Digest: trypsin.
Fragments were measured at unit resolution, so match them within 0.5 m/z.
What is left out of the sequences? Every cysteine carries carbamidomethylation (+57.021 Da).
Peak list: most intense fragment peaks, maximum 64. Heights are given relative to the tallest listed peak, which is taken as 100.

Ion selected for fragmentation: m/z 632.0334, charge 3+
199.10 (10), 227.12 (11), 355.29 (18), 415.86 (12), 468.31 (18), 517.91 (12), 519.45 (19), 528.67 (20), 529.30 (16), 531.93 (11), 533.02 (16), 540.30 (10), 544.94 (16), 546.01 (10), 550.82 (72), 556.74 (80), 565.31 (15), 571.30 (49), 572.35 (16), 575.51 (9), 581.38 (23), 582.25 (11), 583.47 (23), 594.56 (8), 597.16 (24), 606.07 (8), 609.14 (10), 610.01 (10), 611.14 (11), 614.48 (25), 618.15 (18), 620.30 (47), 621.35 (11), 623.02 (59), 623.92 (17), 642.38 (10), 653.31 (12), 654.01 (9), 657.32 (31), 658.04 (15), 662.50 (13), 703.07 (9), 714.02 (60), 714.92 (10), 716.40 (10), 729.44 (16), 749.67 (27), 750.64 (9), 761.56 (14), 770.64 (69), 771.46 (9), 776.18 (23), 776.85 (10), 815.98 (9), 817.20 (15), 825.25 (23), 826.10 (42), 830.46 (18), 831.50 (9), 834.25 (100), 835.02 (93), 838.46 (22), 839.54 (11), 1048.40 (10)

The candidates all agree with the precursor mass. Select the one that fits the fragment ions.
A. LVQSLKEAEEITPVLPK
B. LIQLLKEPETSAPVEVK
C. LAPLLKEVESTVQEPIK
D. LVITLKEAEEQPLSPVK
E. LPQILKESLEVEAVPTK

B. Totals of matched b and y ions: 2 for A, 19 for B, 3 for C, 3 for D and 1 for E.

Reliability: very strong, 99%
Fragment ions: y15^2 (834.25); y15^3 (556.74); y14^2 (770.64); y13^2 (714.02); y5 (571.30); y12^2 (657.32); b10^2 (583.47); b5 (581.38); b15^2 (825.25); b7 (838.46); y10^2 (528.67); y8 (830.46); b4 or b8^2 (468.31); b3 or b6^2 (355.29); y7 (729.44); y5 isotope (572.35); b9^2 (533.02); b12^2 (662.50); y8^2 (415.86); b7 isotope (839.54); b2 (227.12); b5 isotope (582.25); y6 (642.38); a2 (199.10); y8 isotope (831.50); b15-H2O^2 (815.98)